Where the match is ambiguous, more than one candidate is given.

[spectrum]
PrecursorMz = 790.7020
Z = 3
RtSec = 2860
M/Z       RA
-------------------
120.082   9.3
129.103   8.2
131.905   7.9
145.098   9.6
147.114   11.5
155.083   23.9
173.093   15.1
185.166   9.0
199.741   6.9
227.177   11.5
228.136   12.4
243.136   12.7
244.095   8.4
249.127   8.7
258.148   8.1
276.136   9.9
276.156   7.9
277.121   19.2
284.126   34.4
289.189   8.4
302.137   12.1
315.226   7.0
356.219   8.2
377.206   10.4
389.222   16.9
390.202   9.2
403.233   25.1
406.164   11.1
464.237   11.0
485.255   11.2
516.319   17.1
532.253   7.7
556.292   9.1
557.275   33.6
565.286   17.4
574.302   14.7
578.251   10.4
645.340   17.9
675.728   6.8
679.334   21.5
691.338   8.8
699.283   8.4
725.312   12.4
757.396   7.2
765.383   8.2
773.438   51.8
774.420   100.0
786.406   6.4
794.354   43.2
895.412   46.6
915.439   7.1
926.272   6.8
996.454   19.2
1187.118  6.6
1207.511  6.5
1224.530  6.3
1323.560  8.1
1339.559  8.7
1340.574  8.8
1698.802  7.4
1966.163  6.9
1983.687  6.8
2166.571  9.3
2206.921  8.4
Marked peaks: 147.114 y1+, 276.156 y2+, 377.206 y3+, 464.237 y4+, 565.286 y5+, 679.334 y6+, 794.354 y7+, 895.412 y8+, 996.454 y9+, 1224.530 y11+, 1339.559 y12+, 173.093 b2+, 302.137 b3+, 578.251 b5+, 691.338 b6+, 129.103 y1-H2O+, 258.148 y2-H2O+, 1207.511 y11-NH3+, 725.312 y13-H2O++, 155.083 b2-H2O+, 284.126 b3-H2O+, 786.406 b7-H2O+, 145.098 a2+, 356.219 internal-ELL, 390.202 internal-FEL, 406.164 internal-EFE, 120.082 immonium F
Assignment: ATEFELLVQDNNTTN[Deamidated]NTSTEK, 95%
Mods: deamidation on N15
Chemical formula: C98H156N26O42
Error: -1.2 ppm
Share of listed intensity explained: 43%
Bond coverage: 15 of 20
Source protein: Kinesin-like protein KIF20B isoform X1 (LOC113499871, A0A7E5W7P1)
Position in protein: 1283-1303
Measured neutral mass: 2369.084 Da

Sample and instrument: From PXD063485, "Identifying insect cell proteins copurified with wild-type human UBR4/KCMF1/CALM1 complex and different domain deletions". Species sampled: Trichoplusia ni. Recorded for this sample: strain: High Five cells; material: purified recombinant human UBR4/KCMF1/CALM1 complex with copurified insect proteins; extract: HisTrap affinity and size-exclusion purification. Proteins were digested with trypsin. Measured on Orbitrap Exploris 480 (HCD).